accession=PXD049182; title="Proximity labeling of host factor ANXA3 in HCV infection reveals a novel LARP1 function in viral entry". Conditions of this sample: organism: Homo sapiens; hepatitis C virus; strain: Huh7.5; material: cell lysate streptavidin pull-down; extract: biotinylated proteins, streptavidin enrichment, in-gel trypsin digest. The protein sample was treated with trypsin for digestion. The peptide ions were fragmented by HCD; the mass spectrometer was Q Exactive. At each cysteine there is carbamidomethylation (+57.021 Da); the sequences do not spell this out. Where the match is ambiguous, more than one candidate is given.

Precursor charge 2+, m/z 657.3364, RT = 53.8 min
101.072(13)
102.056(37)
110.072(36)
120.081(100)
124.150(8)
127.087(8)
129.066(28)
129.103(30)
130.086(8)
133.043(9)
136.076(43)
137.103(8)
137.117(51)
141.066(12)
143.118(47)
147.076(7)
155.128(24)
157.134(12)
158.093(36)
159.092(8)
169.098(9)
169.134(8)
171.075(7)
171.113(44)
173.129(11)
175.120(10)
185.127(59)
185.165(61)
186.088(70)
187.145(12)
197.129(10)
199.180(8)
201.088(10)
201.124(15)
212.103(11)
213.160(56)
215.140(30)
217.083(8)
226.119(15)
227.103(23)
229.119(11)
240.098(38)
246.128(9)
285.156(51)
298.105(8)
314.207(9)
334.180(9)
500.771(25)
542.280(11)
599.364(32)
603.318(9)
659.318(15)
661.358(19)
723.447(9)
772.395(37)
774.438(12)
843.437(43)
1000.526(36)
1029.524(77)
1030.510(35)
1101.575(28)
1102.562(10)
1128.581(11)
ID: NAVWALSNLCR[Label:13C(6)15N(4)] (almost certain, 99%)
Mods: a heavy SILAC label on R11 | Formula: C50[13C]6H90N14[15N]4O16S | Monoisotopic mass: 1312.6586 Da | Intensity explained: 28% | Bonds covered: 6 of 10
Ions assigned: 185.127 -> y1 +R[Label:13C(6)15N(4)], 659.318 -> y5, 772.395 -> y6 +L, 843.437 -> y7 +A, 1029.524 -> y8 +W, 1128.581 -> y9 +V, 186.088 -> b2 +NA, 285.156 -> b3 +V, 542.280 -> b5 +WA, 158.093 -> a2, 133.043 -> immonium C(cam), 159.092 -> immonium W